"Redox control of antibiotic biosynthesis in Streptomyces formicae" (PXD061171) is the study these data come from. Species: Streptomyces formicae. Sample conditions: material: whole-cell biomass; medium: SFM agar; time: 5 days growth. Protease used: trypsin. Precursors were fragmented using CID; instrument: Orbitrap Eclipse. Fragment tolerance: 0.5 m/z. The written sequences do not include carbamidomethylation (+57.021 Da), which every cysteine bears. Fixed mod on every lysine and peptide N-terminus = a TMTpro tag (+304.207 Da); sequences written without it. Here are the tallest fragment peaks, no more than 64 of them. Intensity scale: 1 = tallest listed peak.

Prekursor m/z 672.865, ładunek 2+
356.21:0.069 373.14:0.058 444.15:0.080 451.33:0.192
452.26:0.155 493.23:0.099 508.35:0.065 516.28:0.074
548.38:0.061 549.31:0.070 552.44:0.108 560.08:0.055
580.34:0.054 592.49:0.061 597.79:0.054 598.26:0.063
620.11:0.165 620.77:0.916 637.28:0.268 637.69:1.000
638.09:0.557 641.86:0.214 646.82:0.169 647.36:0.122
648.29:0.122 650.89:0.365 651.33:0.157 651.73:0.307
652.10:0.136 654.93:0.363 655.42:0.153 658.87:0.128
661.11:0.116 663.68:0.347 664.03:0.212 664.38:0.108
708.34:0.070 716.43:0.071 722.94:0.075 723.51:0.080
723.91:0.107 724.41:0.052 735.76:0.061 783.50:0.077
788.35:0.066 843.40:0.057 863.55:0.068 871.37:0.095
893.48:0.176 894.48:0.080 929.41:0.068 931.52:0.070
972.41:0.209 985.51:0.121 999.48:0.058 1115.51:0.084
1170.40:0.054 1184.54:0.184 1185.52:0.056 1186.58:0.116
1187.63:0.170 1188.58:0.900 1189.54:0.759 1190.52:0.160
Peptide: FGAQYTPTR
Match probability: 90%
Mods: only the fixed ones; Monoisotopic mass: 1343.7158 Da; Intensity explained: 14%; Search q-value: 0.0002; Source protein: ErfK/YbiS/YcfS/YnhG family protein (KY5_4987c, A0A291QEZ3); Protein positions: 213-221; Taxon: Streptomyces formicae; Measured neutral mass: 1343.715 Da
Fragment matches: y3 = 373.14; y5 = 637.28; y8 = 893.48; b3 = 580.34; b4 = 708.34; b5 = 871.37; b6 = 972.41; b8 = 1170.40; y3-NH3 = 356.21; a3 = 552.44; a5 = 843.40; prec-H2O^2 = 663.68; y8 M+1 = 894.48